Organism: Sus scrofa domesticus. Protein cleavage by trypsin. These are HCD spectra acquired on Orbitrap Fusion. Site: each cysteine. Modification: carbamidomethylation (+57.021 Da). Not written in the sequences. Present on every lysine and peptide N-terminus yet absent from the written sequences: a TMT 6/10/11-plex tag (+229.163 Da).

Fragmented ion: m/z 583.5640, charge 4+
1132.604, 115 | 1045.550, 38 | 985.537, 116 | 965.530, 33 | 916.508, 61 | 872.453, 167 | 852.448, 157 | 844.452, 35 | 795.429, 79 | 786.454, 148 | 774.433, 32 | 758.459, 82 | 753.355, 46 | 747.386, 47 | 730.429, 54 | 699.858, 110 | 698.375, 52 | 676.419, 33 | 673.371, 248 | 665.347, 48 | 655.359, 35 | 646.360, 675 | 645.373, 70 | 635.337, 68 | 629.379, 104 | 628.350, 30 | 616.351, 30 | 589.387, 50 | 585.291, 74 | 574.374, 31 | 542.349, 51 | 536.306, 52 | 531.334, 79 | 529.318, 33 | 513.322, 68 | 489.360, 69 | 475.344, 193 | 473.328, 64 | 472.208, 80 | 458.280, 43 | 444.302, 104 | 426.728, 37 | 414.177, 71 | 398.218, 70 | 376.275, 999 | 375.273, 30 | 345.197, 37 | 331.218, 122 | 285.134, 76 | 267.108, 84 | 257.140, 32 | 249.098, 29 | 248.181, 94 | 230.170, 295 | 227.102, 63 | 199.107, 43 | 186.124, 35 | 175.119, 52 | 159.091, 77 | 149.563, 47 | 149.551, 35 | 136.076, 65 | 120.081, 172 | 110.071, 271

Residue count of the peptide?
16 residues in total.

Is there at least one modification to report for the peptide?
No modification to report.

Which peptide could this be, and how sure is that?
TLSDPELFHEWTGNVK (very high)

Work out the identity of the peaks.
ion	m/z
y(1)	376.275
y(2)	475.344
y(3)	589.387
b(1)	331.218
b(2)	444.302
b(3)	531.334
b(4)	646.360
b(6)	872.453
b(7)	985.537
b(8)	1132.604
b(9)++	635.337
b(10)++	699.858
y(4)-NH3	629.379
y(5)-NH3	730.429
y(6)-NH3	916.508
y(7)-NH3	1045.550
y(9)-NH3++	665.347
b(3)-H2O	513.322
b(4)-H2O	628.350
internal PE-CO	199.107
internal PE	227.102
internal HE-H2O	249.098
internal FH-CO	257.140
internal HE	267.108
internal FH	285.134
internal LFH	398.218
internal FHE	414.177
internal PELFHE	753.355
imm H	110.071
imm F	120.081
imm W	159.091
cleaved tag	230.170
Probably mixed in: DIASGLIGPLIHCR, charge 3, m/z 584.33; its peaks: y(1) 175.119, b(2) 458.280, y(3) 472.208, b(3) 529.318, y(4) 585.291, b(4) 616.351, b(5) 673.371, y(5) 698.375, b(6) 786.454, y(6) 795.429, y(7) 852.448, y(8) 965.530